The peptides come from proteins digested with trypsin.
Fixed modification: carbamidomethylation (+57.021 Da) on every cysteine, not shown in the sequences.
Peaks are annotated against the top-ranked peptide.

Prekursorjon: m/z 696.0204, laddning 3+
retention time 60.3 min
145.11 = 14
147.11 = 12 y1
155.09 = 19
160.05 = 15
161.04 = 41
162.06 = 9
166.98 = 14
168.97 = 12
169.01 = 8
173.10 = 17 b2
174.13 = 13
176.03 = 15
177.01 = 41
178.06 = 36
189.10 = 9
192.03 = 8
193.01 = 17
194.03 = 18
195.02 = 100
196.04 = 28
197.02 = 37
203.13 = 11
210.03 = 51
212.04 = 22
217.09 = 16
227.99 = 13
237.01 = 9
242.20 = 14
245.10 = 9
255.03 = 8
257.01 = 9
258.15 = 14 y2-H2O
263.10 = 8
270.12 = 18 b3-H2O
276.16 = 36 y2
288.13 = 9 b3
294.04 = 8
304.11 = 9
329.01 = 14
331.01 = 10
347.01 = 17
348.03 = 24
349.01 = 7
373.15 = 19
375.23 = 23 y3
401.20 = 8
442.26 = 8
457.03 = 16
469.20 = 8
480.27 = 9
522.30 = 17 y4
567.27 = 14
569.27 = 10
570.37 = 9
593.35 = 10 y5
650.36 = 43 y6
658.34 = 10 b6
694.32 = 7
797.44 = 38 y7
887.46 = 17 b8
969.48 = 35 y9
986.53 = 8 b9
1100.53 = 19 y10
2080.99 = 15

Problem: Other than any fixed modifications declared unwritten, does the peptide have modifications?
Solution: No modification to report.

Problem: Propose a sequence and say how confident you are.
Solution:
- ATDEQLKTVMGDFGAFVEK [99%]

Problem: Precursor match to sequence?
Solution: m/z calculated: 696.0102. Resulting error: +14.6 ppm.

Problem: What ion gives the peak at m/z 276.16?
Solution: m/z 276.16 = y2; the last 2 residues (EK), charge 1+.

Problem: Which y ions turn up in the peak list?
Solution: y1, y2, y3, y4, y5, y6, y7, y9 and y10.

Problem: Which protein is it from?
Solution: Albumin (ALB, P49822), residues 563 to 581.